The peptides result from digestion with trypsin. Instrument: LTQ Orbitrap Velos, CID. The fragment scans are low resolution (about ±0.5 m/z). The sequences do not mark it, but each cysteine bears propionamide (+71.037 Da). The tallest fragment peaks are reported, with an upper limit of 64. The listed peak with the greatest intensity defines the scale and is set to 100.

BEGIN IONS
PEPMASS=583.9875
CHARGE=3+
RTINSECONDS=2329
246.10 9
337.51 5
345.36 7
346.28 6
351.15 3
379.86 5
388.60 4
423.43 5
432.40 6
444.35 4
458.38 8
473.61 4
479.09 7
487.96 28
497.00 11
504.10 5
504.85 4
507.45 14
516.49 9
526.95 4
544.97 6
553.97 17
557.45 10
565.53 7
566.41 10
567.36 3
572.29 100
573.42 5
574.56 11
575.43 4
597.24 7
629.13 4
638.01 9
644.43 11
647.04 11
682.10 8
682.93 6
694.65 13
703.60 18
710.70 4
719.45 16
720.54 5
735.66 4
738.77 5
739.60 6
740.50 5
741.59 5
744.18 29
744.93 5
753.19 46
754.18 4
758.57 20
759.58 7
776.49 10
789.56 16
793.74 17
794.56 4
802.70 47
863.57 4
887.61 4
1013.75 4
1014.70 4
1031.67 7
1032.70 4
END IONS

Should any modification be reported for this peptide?
No modifications to list.

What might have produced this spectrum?
RTINSFGSENSVLVVK, probability 0.99

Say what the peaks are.
246.10,y2
345.36,y3
432.40,b8++
444.35,y8++
458.38,y4
487.96,y9++ or b9-H2O++
497.00,b9++
507.45,y10-H2O++
516.49,y10++
553.97,b10++
557.45,y5
572.29,b5
573.42,b5 iso1
638.01,b12-H2O++
644.43,y6
647.04,b12++
703.60,b13++
719.45,b6
720.54,b6 iso1
753.19,b14++
758.57,y7
759.58,y7 iso1
776.49,b7
802.70,b15++
863.57,b8
887.61,y8
1031.67,y10
1032.70,y10 iso1

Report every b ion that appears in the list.
b5, b6, b7, b8, b9, b10, b12, b13, b14 and b15.